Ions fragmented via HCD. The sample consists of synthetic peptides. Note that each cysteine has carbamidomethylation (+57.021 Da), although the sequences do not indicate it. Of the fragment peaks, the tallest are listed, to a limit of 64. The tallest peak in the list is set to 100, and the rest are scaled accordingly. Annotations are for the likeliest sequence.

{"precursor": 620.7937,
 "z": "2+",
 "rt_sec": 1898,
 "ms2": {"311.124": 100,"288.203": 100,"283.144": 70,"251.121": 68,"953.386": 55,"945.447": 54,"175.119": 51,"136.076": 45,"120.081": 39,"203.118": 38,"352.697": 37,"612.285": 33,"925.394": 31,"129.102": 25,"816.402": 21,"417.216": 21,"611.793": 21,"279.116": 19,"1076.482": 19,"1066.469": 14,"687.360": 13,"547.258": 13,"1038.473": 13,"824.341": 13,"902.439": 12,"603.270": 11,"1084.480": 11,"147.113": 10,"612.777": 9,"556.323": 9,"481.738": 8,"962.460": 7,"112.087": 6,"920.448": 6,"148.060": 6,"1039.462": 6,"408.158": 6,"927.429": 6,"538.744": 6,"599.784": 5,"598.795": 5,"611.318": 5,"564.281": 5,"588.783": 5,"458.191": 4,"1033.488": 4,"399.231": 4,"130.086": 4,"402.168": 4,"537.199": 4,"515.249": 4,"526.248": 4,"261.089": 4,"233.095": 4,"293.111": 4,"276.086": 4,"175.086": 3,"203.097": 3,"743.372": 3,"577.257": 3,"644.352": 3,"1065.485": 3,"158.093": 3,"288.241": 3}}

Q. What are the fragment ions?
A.
mz,ion
175.119,y1 +R
288.203,y2 +L
352.697,y5++ +MRE
417.216,y6++ +E
962.460,y7 +E
481.738,y7++
547.258,y8++ +M
279.116,b2 +FM
408.158,b3 +E
537.199,b4 +E
824.341,b6 +MR
953.386,b7 +E
1066.469,b8 +L
158.093,y1-NH3
399.231,y3-H2O
556.323,y4-NH3
687.360,y5-NH3
816.402,y6-NH3
945.447,y7-NH3
1076.482,y8-NH3
538.744,y8-NH3++
251.121,a2
925.394,a7
1038.473,a8
611.793,p-H2O++
612.285,p-NH3++
233.095,internal-ME-CO
261.089,internal-ME
112.087,imm(R-NH3)
120.081,imm(F)

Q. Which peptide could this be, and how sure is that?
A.
1. FMEEMRELR (high, 99%)

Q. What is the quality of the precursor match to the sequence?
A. Expected m/z 620.7943; deviation -0.9 ppm.

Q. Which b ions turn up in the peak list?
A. b2, b3, b4, b6, b7 and b8.

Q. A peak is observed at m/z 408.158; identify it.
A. The ion b3 gives the peak at m/z 408.158; it corresponds to the first 3 residues (FME), charge 1+.

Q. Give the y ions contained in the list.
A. y1, y2, y5, y6, y7 and y8.